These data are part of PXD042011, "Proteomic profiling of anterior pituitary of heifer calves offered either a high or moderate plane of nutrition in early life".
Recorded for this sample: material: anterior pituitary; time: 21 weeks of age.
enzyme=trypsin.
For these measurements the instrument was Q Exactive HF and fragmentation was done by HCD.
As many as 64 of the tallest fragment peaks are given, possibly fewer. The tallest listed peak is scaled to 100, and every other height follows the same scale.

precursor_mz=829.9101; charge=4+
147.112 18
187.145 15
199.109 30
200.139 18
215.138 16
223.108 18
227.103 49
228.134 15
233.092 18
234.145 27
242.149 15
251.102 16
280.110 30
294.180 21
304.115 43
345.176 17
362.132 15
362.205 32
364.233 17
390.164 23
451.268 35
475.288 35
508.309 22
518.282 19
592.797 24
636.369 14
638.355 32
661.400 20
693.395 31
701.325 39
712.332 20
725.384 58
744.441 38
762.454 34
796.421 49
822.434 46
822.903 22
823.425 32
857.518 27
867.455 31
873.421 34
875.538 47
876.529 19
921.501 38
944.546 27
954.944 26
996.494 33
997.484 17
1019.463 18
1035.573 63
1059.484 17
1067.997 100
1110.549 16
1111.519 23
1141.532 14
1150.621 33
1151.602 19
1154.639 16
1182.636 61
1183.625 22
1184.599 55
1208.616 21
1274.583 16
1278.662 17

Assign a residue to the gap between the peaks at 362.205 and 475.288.
For a gap of 113.083, the match is leucine or isoleucine (L/I), with residue mass 113.084.

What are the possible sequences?
IIHSPLTIC(cam)FPEYTGANKYDEAASYIQSK
Confidence: high
Alternative assignments: none found

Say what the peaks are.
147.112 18 y1+
187.145 15 internal-LT-CO
199.109 30 internal-PE-CO
200.139 18 n/a
215.138 16 internal-LT
223.108 18 internal-SY-CO
227.103 49 internal-PE
228.134 15 n/a
233.092 18 internal-SY-H2O
234.145 27 y2+
242.149 15 internal-IQ
251.102 16 internal-SY
280.110 30 n/a
294.180 21 n/a
304.115 43 n/a
345.176 17 y3-NH3+
362.132 15 n/a
362.205 32 y3+
364.233 17 b3+
390.164 23 internal-PEY
451.268 35 b4+
475.288 35 y4+
508.309 22 n/a
518.282 19 b9++
592.797 24 n/a
636.369 14 n/a
638.355 32 y5+
661.400 20 b6+
693.395 31 n/a
701.325 39 n/a
712.332 20 y19+++
725.384 58 y6+
744.441 38 b7-H2O+
762.454 34 b7+
796.421 49 y7+
822.434 46 n/a
822.903 22 y15++
823.425 32 n/a
857.518 27 b8-H2O+
867.455 31 y8+
873.421 34 y16++
875.538 47 b8+
876.529 19 n/a
921.501 38 n/a
944.546 27 n/a
954.944 26 y17++
996.494 33 y9+
997.484 17 n/a
1019.463 18 y18++
1035.573 63 b9+
1059.484 17 y19-NH3++
1067.997 100 y19++
1110.549 16 n/a
1111.519 23 y10+
1141.532 14 y20++
1150.621 33 n/a
1151.602 19 n/a
1154.639 16 a10+
1182.636 61 b10+
1183.625 22 n/a
1184.599 55 n/a
1208.616 21 n/a
1274.583 16 y11+
1278.662 17 n/a

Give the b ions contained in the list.
b3, b4, b6, b7, b8, b9 and b10.

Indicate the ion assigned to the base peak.
m/z 1067.997 is labelled y19++, which refers to the last 19 residues (PEYTGANKYDEAASYIQSK), charge 2+.